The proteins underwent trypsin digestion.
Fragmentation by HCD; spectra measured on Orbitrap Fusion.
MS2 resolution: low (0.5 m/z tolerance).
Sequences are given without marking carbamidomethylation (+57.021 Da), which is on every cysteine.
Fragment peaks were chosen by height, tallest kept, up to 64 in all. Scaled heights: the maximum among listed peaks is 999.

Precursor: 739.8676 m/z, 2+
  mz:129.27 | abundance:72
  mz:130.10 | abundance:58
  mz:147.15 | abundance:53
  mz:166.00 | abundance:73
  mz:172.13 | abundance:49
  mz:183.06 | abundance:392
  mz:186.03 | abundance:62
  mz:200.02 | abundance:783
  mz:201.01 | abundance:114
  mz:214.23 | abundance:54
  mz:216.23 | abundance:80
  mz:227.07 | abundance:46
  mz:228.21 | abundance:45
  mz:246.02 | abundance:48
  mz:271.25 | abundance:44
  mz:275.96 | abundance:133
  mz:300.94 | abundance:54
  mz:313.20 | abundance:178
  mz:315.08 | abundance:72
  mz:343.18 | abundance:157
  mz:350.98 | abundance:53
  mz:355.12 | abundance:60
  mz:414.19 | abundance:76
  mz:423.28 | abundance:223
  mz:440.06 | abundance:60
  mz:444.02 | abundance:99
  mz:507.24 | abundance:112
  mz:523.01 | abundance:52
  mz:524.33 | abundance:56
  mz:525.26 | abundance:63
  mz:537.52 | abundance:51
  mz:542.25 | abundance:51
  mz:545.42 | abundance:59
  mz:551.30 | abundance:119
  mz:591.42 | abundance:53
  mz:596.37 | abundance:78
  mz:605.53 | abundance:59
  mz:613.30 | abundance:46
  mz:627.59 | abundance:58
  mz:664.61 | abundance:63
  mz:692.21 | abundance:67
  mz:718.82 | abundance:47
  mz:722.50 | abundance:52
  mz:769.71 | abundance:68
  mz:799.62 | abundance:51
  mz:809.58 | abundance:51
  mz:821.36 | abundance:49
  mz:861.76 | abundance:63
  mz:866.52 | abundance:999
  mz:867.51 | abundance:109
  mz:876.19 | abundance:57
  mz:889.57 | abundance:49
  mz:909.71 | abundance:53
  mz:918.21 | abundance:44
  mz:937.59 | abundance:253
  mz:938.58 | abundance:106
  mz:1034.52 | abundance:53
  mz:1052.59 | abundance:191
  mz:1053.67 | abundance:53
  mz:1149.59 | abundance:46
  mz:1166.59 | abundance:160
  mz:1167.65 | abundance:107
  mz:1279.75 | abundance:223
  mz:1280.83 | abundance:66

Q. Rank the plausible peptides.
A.
#1 AQLNDAPAFQFEK (confident, 99%)

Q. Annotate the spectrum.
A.
147.15 y1
172.13 a2
183.06 b2-NH3
200.02 b2
313.20 b3
423.28 y3
524.33 b5-H2O
525.26 b5-NH3
542.25 b5
551.30 y4
596.37 b6-NH3
613.30 b6
866.52 y7
867.51 y7 iso1
937.59 y8
938.58 y8 iso1
1034.52 y9-H2O
1052.59 y9
1053.67 y9 iso1
1149.59 y10-NH3
1166.59 y10
1167.65 y10 iso1
1279.75 y11
1280.83 y11 iso1